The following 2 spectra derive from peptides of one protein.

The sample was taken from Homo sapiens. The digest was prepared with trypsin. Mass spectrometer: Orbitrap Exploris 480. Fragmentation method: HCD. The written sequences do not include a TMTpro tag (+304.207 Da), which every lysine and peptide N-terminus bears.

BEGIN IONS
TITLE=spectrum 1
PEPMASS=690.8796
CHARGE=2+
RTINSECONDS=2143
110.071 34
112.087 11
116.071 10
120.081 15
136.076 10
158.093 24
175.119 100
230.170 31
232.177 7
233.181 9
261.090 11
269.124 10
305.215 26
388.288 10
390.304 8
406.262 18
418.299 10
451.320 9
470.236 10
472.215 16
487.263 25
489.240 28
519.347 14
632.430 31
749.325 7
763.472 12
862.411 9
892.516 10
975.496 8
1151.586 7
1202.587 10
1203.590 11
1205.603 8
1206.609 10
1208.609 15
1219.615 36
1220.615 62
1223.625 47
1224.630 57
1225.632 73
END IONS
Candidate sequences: {"TLLMENAER": 0.99}
Fragment ions: 112.09 = imm R-NH3, 158.09 = y1-NH3, 175.12 = y1, 305.22 = whole tag, 406.26 = b1, 472.22 = y4-NH3, 487.26 = int LLME, 489.24 = y4, 519.35 = b2, 632.43 = b3, 749.33 = y6, 763.47 = b4, 862.41 = y7, 892.52 = b5, 975.50 = y8

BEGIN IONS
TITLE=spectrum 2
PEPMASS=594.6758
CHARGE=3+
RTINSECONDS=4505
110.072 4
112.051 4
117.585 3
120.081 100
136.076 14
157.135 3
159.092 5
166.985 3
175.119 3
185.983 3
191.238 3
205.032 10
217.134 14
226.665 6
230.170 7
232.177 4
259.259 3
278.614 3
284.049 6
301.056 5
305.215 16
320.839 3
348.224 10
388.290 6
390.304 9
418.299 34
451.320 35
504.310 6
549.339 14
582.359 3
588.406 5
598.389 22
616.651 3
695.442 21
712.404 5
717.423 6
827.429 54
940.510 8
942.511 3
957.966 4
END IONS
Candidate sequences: {"IMYDIFPFK": 0.99}
Fragment ions: 120.08 = imm F, 136.08 = imm Y, 305.22 = whole tag, 348.22 = y3++, 390.30 = a1, 418.30 = b1, 451.32 = y1, 549.34 = b2, 598.39 = y2, 695.44 = y3, 712.40 = b3, 827.43 = b4, 940.51 = b5

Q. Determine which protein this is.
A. Integrator complex subunit 13 (INTS13, Q9NVM9).

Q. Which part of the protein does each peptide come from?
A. IMYDIFPFK (65-73), TLLMENAER (145-153).

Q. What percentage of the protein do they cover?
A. Of 706 residues, they cover 18 (3%).